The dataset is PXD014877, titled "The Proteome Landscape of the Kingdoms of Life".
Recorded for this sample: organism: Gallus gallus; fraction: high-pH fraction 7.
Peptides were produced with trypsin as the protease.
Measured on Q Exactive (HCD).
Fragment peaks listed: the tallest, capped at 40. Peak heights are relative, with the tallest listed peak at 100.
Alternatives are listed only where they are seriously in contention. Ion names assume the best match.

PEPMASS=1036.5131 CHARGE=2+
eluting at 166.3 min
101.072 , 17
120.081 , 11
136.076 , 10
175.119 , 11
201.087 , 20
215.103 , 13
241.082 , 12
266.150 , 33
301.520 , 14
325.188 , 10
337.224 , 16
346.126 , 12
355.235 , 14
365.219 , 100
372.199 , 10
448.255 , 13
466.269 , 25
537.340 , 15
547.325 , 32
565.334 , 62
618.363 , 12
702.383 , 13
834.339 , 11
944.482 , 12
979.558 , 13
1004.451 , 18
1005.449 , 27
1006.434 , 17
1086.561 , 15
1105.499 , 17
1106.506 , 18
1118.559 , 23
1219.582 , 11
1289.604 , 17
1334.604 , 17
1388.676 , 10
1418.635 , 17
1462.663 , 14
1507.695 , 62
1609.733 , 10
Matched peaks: {"y10": 1006.43, "y15": 1507.70, "b5": 466.27, "b6 +V": 565.33, "y2-18": 201.09, "b5-18": 448.26, "b6-18": 547.33, "a6": 537.34, "int(PPA)": 266.15, "int(AVPG)": 325.19, "int(SEE)": 346.13, "int(VPPA)": 365.22, "imm Q": 101.07, "imm F": 120.08}
What it could be:
  TVPPAVPGVTFLSGGQSEEEA	60%